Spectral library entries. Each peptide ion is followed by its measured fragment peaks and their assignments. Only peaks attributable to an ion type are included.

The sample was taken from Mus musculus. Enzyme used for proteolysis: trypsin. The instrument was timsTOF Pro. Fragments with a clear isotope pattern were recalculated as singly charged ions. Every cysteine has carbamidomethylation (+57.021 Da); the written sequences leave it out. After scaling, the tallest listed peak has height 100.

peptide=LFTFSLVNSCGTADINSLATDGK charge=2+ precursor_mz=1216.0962
	344.190 <3.2> <b3-H2O>
	420.209 <8.6> <y4>
	473.232 <3.3> <y5-H2O>
	491.246 <14.2> <y5>
	673.365 <10.8> <y7-H2O>
	681.394 <8.5> <a6>
	691.374 <11.7> <y7>
	709.385 <8.1> <b6>
	790.450 <4.7> <b7-H2O>
	805.395 <4.8> <y8>
	808.452 <20.5> <b7>
	918.488 <7.2> <y9>
	1009.534 <3.5> <b9>
	1033.526 <5.4> <y10>
	1035.493 <4.2> <y20++>
	1086.522 <6.2> <y11-H2O>
	1104.543 <4.7> <y11>
	1207.090 <7.4> <precursor-H2O++>
	1262.642 <3.3> <y13>
	1404.651 <3.1> <y14-H2O>
	1623.705 <3.2> <y16>
	2431.189 <100.0> <precursor>
Assignment confidence: 99%

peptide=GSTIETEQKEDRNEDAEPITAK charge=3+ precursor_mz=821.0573
	228.093 <1.1> <b3-H2O>
	246.106 <1.3> <b3>
	529.328 <5.2> <y5>
	589.289 <1.4> <b6>
	729.412 <1.6> <y7>
	744.859 <1.5> <b13++>
	773.041 <1.3> <y20+++>
	866.889 <3.3> <b15++>
	936.964 <2.5> <y16++>
	966.933 <3.7> <b17++>
	1015.445 <1.4> <b18++>
	1071.988 <2.4> <b19++>
	1150.057 <1.1> <y20-H2O++>
	1243.612 <4.5> <y11>
	1358.636 <4.4> <y12>
	1915.850 <1.2> <b17-NH3>
	1973.935 <13.9> <y17>
	2084.969 <9.5> <y18-H2O>
	2102.978 <22.8> <y18>
	2199.015 <1.2> <y19-NH3>
	2216.068 <2.3> <y19>
	2226.024 <1.2> <b20-H2O>
	2461.168 <100.0> <precursor>
Assignment confidence: 99%